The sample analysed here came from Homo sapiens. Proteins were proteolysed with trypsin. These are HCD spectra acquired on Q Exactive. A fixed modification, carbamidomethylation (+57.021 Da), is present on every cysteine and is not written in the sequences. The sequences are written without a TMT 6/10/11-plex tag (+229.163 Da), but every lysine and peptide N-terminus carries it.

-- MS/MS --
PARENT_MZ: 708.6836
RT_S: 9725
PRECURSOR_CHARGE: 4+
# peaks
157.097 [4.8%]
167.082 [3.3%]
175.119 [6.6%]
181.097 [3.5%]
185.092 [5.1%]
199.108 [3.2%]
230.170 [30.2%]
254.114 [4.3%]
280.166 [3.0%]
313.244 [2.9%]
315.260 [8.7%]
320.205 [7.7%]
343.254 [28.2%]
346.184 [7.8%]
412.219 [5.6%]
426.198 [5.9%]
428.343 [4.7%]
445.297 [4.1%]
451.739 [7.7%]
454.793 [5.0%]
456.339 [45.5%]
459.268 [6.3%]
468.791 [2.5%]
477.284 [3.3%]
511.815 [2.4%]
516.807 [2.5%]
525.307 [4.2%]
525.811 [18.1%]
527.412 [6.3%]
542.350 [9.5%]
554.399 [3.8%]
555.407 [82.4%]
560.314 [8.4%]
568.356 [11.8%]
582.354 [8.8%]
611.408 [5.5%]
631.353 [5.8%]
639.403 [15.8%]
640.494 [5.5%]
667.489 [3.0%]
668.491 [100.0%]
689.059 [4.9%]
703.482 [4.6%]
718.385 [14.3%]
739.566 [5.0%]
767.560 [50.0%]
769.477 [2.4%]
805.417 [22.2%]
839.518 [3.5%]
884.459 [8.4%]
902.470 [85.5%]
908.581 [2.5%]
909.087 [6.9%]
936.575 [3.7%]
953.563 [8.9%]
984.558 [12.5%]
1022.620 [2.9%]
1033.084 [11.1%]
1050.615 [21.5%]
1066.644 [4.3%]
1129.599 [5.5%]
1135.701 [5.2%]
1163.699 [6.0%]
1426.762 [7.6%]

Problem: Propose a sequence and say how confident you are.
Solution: LIVLVPPSKPTVNIPSSATIGNR [secure]

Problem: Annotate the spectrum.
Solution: internal PS-CO (157.097) | internal PS-H2O (167.082) | y1 (175.119) | internal PT-H2O (181.097) | internal PS (185.092) | internal PT (199.108) | whole tag (230.170) | a1 (315.260) | b1 (343.254) | y3 (346.184) | internal PTVN (412.219) | a2 (428.343) | internal SK (445.297) | y9++ (451.739) | b2 (456.339) | y4 (459.268) | internal PTVNI (525.307) | a3 (527.412) | internal PSK (542.350) | b3 (555.407) | y5 (560.314) | y6 (631.353) | internal PPSK (639.403) | a4 (640.494) | b4 (668.491) | y18+++ (689.059) | b9++ (703.482) | y7 (718.385) | a5 (739.566) | b5 (767.560) | y8 (805.417) | internal PSKPTV (839.518) | y9-H2O (884.459) | y9 (902.470) | b13++ (909.087) | y17++ (984.558) | y18++ (1033.084) | y11 (1129.599) | y14 (1426.762)